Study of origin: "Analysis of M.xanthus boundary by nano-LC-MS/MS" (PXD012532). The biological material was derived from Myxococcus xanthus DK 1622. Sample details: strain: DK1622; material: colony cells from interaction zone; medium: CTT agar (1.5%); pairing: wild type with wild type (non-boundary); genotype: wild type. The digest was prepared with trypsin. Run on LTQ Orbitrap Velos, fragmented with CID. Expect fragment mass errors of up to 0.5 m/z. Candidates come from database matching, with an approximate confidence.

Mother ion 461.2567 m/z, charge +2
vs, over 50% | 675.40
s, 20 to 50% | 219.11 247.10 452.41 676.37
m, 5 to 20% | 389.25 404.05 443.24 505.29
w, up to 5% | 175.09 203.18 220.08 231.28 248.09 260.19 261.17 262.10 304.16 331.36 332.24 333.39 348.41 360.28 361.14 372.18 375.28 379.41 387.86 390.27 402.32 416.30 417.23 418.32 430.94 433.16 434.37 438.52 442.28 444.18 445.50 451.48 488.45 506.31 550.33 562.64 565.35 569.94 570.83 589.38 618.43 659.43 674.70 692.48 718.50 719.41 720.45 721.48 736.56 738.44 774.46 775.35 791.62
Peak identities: 505.29 = y5 | 675.40 = y7 | 774.46 = y8 | 247.10 = b2 | 304.16 = b3 | 589.38 = b6 | 416.30 = y4-H2O | 219.11 = a2 | 389.25 = a4 | 452.41 = precursor-H2O²⁺ | 506.31 = y5 iso1 | 676.37 = y7 iso1
Peptide call: FVGLATGEK (high)
Mods: none; Molecular formula: C42H68N10O13; Calculated mass: 920.4967 Da; Error: +2.3 ppm; Explained intensity: 70%; Backbone bonds with an ion: 5 of 8; Observed mass: 920.499 Da; Termini: one end was not made by the enzyme; Order taken from the database: A5-T6, G7-K9